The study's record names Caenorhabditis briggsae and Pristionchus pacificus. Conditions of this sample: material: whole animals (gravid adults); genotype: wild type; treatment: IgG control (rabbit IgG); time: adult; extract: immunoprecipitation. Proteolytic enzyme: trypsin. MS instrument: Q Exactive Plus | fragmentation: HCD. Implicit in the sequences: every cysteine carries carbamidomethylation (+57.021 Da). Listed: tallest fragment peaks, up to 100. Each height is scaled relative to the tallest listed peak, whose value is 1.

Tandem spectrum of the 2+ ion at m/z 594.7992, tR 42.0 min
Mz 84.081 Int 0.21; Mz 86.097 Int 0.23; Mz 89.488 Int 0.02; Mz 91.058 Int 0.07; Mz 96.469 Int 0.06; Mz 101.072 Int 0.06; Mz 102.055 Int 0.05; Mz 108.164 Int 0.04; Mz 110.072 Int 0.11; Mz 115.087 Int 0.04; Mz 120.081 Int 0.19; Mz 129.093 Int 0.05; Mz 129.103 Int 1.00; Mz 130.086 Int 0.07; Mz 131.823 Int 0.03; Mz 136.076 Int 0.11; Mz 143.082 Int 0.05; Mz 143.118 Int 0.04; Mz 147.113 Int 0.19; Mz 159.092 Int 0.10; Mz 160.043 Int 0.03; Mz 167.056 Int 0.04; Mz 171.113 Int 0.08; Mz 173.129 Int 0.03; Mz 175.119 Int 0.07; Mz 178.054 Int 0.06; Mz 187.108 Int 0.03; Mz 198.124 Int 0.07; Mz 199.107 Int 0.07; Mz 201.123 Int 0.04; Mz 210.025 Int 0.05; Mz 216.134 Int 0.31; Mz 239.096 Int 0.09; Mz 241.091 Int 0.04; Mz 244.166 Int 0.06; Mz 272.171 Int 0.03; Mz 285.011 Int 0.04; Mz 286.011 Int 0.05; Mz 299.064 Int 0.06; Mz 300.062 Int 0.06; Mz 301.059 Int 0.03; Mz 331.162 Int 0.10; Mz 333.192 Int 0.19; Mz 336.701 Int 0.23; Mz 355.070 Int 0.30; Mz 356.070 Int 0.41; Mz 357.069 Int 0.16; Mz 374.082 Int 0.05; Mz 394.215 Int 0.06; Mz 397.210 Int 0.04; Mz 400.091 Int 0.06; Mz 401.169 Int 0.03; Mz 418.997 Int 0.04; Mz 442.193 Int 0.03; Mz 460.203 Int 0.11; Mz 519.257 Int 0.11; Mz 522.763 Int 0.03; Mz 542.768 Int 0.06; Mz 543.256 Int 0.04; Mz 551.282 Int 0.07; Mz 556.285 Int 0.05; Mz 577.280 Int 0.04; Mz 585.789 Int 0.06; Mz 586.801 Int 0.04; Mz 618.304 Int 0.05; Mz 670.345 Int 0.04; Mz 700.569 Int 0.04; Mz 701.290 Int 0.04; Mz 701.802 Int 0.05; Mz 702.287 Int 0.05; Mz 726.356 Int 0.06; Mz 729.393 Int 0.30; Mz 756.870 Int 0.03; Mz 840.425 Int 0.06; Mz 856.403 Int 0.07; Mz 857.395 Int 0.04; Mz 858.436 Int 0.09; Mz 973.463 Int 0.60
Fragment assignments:
Imm-K-17 84.081
Imm-L/I 86.097
Imm-E 102.055
y1-18 129.103
y1-17 130.086
y1 147.113
Imm-W 159.092
b2-18 198.124
b2-17 199.107
b2 216.134
b3 331.162
y2 333.192
int. EPIG 397.210
b4-18 442.193
b4 460.203
y4 519.257
y9-17^2+ 542.768
y9^2+ 551.282
precursor-18^2+ 585.789
b6 670.345
y6 729.393
y7-18 840.425
b8 856.403
y7 858.436
y8 973.463
Top hit: SKDEPIGEWK
Confidence in the match: 0.99
Molecular formula: C53H81N13O18
Theoretical neutral mass: 1187.5823 Da
Bonds covered: 7 of 9
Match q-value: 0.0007
Protein: Uncharacterized protein (WBGene00273533, A0A2A6B617)
Location: 508-517
Protein's organism: Pristionchus pacificus